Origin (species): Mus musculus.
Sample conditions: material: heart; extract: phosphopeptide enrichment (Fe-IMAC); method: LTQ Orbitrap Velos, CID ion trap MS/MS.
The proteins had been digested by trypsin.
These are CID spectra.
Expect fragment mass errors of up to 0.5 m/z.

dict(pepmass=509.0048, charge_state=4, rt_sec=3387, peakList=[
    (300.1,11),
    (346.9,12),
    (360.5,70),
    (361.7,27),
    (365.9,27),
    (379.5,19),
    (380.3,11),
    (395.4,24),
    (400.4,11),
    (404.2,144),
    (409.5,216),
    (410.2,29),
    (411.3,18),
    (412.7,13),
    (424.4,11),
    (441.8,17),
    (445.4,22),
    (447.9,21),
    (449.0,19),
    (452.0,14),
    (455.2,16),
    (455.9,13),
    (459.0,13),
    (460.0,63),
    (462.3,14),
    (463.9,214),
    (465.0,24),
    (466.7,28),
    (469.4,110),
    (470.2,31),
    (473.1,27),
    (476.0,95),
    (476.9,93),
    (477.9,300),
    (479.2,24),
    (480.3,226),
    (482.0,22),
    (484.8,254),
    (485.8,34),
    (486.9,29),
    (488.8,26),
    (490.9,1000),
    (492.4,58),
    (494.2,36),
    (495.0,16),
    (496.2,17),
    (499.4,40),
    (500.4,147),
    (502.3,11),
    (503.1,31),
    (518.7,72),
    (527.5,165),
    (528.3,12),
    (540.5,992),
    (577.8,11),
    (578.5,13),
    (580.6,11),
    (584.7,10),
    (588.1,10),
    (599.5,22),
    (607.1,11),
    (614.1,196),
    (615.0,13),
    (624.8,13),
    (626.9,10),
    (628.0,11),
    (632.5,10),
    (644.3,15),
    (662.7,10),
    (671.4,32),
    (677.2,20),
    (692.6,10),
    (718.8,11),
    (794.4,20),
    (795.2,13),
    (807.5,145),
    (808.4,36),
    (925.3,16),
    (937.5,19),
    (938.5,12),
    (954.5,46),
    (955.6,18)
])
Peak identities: {"y8(2+)": 490.9, "y9(2+)": 540.5, "y10(2+)": 614.1, "y10(3+)": 409.5, "y11(2+)": 671.4, "b7": 807.5, "b7(2+)": 404.2, "b8": 954.5, "b8(2+)": 477.9, "b9(2+)": 527.5, "prec-H3PO4(4+)": 484.8, "b7 M+1": 808.4, "b8 M+1": 955.6}
Candidate: LHVVENDFVGRQS[+79.9663]PVTR
Assignment confidence: 85%
Competing matches: LHVVENDFVGRQSPVT[+79.9663]R (5%)
Positional isomers that this scan does not fully resolve.
Formula: C85H138N27O29P
Mass error: +0.5 ppm
Matched intensity: 62%
Cleavages seen: 4 of 16
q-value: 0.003
Stretches of unproven order: L1-N6, G10-R17